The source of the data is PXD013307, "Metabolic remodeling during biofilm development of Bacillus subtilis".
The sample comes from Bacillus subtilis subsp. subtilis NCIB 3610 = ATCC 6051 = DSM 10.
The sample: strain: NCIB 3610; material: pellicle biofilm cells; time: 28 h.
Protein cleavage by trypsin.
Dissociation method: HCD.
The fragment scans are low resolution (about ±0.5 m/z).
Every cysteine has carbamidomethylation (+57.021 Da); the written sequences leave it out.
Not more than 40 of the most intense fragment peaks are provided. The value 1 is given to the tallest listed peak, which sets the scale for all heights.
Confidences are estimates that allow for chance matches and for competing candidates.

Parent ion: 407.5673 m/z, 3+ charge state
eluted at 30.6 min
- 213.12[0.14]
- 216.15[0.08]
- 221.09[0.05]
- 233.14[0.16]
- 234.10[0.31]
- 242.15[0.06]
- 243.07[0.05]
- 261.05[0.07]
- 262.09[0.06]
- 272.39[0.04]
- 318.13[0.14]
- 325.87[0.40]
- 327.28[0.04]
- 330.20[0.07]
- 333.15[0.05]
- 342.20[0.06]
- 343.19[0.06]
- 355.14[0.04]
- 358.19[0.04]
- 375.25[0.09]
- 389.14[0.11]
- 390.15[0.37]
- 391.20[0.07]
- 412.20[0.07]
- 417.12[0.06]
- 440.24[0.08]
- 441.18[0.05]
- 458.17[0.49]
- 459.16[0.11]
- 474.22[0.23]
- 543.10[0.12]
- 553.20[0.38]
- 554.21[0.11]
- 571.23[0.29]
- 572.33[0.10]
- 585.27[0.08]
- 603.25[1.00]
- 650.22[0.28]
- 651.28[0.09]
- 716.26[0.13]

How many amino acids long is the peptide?
The peptide has 11 residues.

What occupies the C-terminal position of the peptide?
K = lysine.

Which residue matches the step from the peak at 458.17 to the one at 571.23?
Difference 113.06, in line with leucine or isoleucine (L/I) (residue mass 113.08).

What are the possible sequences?
KLTDIPYGVSK
How sure: firm

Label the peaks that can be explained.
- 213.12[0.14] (?)
- 216.15[0.08] (y2-H2O)
- 221.09[0.05] (?)
- 233.14[0.16] (?)
- 234.10[0.31] (y2)
- 242.15[0.06] (b2)
- 243.07[0.05] (?)
- 261.05[0.07] (?)
- 262.09[0.06] (?)
- 272.39[0.04] (?)
- 318.13[0.14] (?)
- 325.87[0.40] (y6^2)
- 327.28[0.04] (?)
- 330.20[0.07] (?)
- 333.15[0.05] (y3)
- 342.20[0.06] (?)
- 343.19[0.06] (b3)
- 355.14[0.04] (?)
- 358.19[0.04] (?)
- 375.25[0.09] (?)
- 389.14[0.11] (?)
- 390.15[0.37] (y4)
- 391.20[0.07] (y4+i)
- 412.20[0.07] (?)
- 417.12[0.06] (?)
- 440.24[0.08] (?)
- 441.18[0.05] (?)
- 458.17[0.49] (b4)
- 459.16[0.11] (b4+i)
- 474.22[0.23] (?)
- 543.10[0.12] (?)
- 553.20[0.38] (y5)
- 554.21[0.11] (y5+i)
- 571.23[0.29] (b5)
- 572.33[0.10] (b5+i)
- 585.27[0.08] (?)
- 603.25[1.00] (?)
- 650.22[0.28] (y6)
- 651.28[0.09] (y6+i)
- 716.26[0.13] (?)

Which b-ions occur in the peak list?
b2, b3, b4 and b5.

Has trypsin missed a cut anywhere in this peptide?
Yes; the enzyme missed 1, after K1.

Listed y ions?
y2, y3, y4, y5 and y6.